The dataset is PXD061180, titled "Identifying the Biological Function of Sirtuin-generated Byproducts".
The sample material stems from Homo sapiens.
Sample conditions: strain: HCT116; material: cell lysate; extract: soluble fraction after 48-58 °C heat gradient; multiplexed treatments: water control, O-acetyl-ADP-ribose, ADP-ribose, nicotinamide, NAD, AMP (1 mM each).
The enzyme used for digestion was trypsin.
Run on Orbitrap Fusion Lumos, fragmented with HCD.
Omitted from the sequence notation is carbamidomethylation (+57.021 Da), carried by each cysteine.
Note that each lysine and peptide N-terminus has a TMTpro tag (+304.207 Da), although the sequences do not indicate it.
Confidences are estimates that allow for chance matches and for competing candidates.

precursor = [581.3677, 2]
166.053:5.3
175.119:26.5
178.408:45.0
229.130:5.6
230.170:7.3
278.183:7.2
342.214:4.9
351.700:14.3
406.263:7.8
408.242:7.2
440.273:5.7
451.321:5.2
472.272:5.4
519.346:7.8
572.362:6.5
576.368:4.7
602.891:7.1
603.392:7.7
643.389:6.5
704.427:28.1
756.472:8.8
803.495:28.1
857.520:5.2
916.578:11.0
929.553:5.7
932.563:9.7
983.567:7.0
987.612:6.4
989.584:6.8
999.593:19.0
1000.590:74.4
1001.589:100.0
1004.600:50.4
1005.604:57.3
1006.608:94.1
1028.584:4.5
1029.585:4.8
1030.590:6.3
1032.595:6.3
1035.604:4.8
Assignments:
175.119 → y(1)
643.389 → y(6)
756.472 → y(7)
406.263 → b(1)
519.346 → b(2)
576.368 → b(3)
704.427 → b(4)
803.495 → b(5)
916.578 → b(6)
987.612 → b(7)
229.130 → y(2)-NH3
342.214 → y(3)-NH3
572.362 → precursor-H2O²⁺
Best hit: TIGQVLAR
ID confidence: strong
Not ruled out: TIGNLIAR [very weak]
Mods: only the fixed ones
Theoretical neutral mass: 1160.7202 Da
Share of listed intensity explained: 21%
Cleavages seen: 7 of 7
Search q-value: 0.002
Protein: EKC/KEOPS complex subunit TP53RK (TP53RK, Q96S44)
Order taken from the database: none